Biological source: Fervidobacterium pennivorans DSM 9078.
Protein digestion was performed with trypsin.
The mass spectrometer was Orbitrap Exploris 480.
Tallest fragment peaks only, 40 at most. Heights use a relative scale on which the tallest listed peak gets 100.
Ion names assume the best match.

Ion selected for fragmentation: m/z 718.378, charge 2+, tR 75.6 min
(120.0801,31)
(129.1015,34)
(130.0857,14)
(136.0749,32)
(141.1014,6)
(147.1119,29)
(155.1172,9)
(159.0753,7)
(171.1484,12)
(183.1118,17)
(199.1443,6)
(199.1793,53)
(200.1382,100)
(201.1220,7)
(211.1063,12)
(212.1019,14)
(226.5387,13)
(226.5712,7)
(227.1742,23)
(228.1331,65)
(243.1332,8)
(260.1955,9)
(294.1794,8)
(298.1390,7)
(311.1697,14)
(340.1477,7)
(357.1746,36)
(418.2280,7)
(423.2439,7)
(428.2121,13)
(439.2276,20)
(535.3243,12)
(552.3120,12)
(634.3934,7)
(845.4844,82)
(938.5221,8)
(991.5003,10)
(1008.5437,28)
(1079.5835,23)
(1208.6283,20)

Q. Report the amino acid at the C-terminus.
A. Lysine, symbol K.

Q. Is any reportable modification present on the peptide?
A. None.

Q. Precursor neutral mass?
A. 1434.741 Da; that is (m/z − 1.00728) times 2.

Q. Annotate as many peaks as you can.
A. 147.11 y1 +K; 294.18 y2 +F; 535.32 y4 +QL; 634.39 y5 +V; 845.48 y7 +PN; 423.24 y7^2+; 1008.54 y8 +Y; 1079.58 y9 +A; 1208.63 y10 +E; 228.13 b2 +NL; 357.17 b3 +E; 428.21 b4 +A; 129.10 y1-H2O; 130.09 y1-NH3; 211.11 b2-NH3; 340.15 b3-NH3; 200.14 a2; 212.10 internal-PN; 243.13 internal-LE; 311.17 internal-PNV; 439.23 internal-PNVQ; 552.31 internal-PNVQL; 120.08 Imm-F; 136.07 Imm-Y

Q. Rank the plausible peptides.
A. NLEAYPNVQLFK
Confidence: good, 90%

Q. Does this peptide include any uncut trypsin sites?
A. Missed cleavages: none.